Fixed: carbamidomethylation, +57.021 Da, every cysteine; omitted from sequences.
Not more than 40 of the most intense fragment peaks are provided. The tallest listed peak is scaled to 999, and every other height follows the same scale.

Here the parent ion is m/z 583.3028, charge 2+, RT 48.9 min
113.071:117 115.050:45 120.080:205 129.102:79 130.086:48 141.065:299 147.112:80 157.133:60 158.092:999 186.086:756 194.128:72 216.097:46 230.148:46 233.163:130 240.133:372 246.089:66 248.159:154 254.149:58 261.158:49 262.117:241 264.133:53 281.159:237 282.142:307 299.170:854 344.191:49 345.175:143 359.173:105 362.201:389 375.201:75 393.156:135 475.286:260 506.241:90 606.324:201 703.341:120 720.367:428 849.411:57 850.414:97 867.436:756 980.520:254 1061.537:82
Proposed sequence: NAIFNMLNTK
Certainty: firm, 99%
PTMs: none | Chemical formula: C51H84N14O15S | Theoretical neutral mass: 1164.5961 Da | Precursor error: -4.4 ppm | Cleavages seen: 8 of 9 | Protein match: Caspase-1 (CASP1, P29466) | Location: 259-268 | Protein's organism: Homo sapiens | Precursor neutral mass: 1164.591 Da
Labelled peaks: a2 158.09 | b3 299.17 | b2 186.09 | y7 867.44 | y6 720.37 | y3 362.20 | b3-NH3 282.14 | y4 475.29 | y8 980.52 | internal FN 262.12 | b3-H2O 281.16 | imm(F) 120.08 | y5 606.32 | y2 248.16 | y3-NH3 345.18 | internal FNM 393.16 | internal IF-CO 233.16 | y6-NH3 703.34 | internal NML 359.17 | y7-NH3 850.41 | internal IFNM 506.24 | y1 147.11 | y1-H2O 129.10 | internal IFN 375.20 | internal NM 246.09 | y3-H2O 344.19 | internal IF 261.16 | y1-NH3 130.09 | y2-H2O 230.15 | internal NT 216.10

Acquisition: Sample species: Homo sapiens. MS2 fragmentation method: HCD.